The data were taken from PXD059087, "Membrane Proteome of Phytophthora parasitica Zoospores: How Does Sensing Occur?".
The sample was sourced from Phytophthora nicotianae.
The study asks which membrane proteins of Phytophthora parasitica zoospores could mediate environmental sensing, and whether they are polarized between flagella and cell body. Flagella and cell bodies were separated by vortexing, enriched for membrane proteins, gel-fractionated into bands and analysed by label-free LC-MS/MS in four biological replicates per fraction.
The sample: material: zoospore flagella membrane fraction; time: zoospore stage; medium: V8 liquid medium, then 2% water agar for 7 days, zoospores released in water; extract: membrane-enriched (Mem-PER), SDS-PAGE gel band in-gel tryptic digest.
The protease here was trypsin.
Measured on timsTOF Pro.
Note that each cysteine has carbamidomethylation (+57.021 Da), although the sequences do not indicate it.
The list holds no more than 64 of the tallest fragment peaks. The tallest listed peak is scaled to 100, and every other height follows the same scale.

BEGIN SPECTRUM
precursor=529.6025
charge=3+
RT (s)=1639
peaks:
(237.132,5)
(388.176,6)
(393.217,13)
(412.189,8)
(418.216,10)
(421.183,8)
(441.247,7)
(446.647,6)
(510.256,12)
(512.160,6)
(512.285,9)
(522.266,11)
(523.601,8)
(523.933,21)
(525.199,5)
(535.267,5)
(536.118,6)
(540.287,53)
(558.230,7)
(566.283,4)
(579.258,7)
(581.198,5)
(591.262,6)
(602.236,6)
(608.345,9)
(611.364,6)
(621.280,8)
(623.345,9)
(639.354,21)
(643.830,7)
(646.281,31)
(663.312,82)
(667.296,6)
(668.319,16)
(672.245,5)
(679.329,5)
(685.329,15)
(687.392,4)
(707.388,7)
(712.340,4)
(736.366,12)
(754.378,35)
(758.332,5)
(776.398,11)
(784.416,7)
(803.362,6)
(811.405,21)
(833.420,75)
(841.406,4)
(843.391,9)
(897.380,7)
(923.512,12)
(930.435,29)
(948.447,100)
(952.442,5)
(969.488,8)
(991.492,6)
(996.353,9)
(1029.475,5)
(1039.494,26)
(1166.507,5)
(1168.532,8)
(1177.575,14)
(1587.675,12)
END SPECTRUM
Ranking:
#1 KTYFVDGLH[Oxidation]FSEK [90%]
Modifications: oxidation on H9; Chemical formula: C74H107N17O22; Mass error: +5.0 ppm; Explained intensity: 63%; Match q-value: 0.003; Measured neutral mass: 1585.786 Da
Annotation:
b3	393.217
internal TYF	412.189
y4	510.256
b4-H2O	522.266
parent-H2O³⁺	523.601
parent-NH3³⁺	523.933
b4	540.287
b5	639.354
y5-NH3	646.281
y5	663.312
y11²⁺	679.329
b12-NH3²⁺	712.340
b6-H2O	736.366
b6	754.378
y6	776.398
b7	811.405
y7	833.420
y8-H2O	930.435
y8	948.447
y10-NH3	1177.575